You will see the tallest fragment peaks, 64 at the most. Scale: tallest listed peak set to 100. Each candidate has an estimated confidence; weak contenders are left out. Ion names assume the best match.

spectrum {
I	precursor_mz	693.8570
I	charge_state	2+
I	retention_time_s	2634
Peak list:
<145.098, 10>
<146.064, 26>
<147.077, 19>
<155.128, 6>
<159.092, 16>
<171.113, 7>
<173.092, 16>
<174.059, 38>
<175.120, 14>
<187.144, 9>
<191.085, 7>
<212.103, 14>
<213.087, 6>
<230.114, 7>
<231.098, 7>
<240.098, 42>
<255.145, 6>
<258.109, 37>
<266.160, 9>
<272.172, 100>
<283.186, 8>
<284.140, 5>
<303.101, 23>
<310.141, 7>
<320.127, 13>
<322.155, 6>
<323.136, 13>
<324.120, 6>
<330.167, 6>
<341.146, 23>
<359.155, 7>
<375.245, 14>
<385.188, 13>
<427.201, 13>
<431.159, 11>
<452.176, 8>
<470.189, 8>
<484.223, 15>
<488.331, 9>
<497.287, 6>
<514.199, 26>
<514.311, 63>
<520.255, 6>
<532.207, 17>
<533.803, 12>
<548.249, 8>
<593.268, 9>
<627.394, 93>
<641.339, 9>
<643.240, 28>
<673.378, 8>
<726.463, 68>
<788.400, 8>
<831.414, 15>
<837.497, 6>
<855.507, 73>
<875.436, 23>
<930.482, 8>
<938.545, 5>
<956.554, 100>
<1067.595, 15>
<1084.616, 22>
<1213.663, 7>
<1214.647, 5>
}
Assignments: y1 at 175.120 | y2 at 272.172 | y3 at 514.311 | y4 at 627.394 | y5 at 726.463 | y6 at 855.507 | y7 at 956.554 | y8 at 1084.616 | y9 at 1213.663 | b1 at 174.059 | b2 at 303.101 | b3 at 431.159 | b4 at 532.207 | y2-NH3 at 255.145 | y3-NH3 at 497.287 | y6-H2O at 837.497 | y7-H2O at 938.545 | y8-NH3 at 1067.595 | y8-H2O^2 at 533.803 | b4-H2O at 514.199 | b5-H2O at 643.240 | a1 at 146.064 | int. QT-H2O at 212.103 | int. TE-H2O at 213.087 | int. QT at 230.114 | int. TE at 231.098 | int. EQ-H2O at 240.098 | int. EQ at 258.109 | int. TEV at 330.167 | int. EQT-H2O at 341.146 | int. EQT at 359.155
Proposed peptide: [+42.0106]-MEQTEVLK[+114.0429]PR (0.99)
PTMs: acetylation on the N-terminus and a diglycine remnant of ubiquitin on K8; Elemental formula: C58H99N17O20S; Monoisotopic mass: 1385.6973 Da; Share of listed intensity explained: 73%; Bonds covered: 9 of 9; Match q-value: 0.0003; Taxon: Homo sapiens; Precursor neutral mass: 1385.699 Da; Stretches of unproven order: none

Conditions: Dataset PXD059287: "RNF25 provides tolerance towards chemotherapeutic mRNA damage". This one is from Homo sapiens. Conditions of this sample: strain: HAP1; material: cells; dose: 5 µM; time: 4 hours; extract: diGly (ubiquitin remnant) peptide enrichment. The peptides result from digestion with trypsin. Instrument: Q Exactive Plus (fragmentation by HCD).